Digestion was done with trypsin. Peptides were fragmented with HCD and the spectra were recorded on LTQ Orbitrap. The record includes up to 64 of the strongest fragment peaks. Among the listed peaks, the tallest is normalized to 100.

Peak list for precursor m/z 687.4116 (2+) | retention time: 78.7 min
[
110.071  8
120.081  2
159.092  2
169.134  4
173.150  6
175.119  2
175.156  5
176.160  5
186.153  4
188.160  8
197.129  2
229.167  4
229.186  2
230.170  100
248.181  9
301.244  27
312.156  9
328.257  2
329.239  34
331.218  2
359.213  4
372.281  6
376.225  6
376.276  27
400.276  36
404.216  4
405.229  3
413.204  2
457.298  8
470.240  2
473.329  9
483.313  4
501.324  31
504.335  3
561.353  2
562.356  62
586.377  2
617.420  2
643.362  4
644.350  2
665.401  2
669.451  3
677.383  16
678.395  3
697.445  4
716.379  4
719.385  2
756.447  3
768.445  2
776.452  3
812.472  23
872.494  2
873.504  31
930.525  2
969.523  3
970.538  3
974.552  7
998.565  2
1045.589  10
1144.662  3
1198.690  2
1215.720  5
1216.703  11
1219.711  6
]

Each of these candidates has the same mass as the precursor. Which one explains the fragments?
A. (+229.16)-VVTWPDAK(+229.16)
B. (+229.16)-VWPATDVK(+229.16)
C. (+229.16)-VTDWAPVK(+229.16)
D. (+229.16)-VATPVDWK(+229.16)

Result: D, (+229.16)-VATPVDWK(+229.16). The matched b and y ions number 5 for A, 4 for B, 4 for C and 12 for D.

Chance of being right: 0.99
Interpreted peaks:
159.092: imm(W)
169.134: int. PV-CO
197.129: int. PV
230.170: intact tag
301.244: a1
312.156: int. PVD
329.239: b1
372.281: a2
376.276: y1
400.276: b2
413.204: int. TPVD
473.329: a3
483.313: b3-H2O
501.324: b3
562.356: y2
669.451: a5
677.383: y3
697.445: b5
776.452: y4
812.472: b6
873.504: y5
974.552: y6
1045.589: y7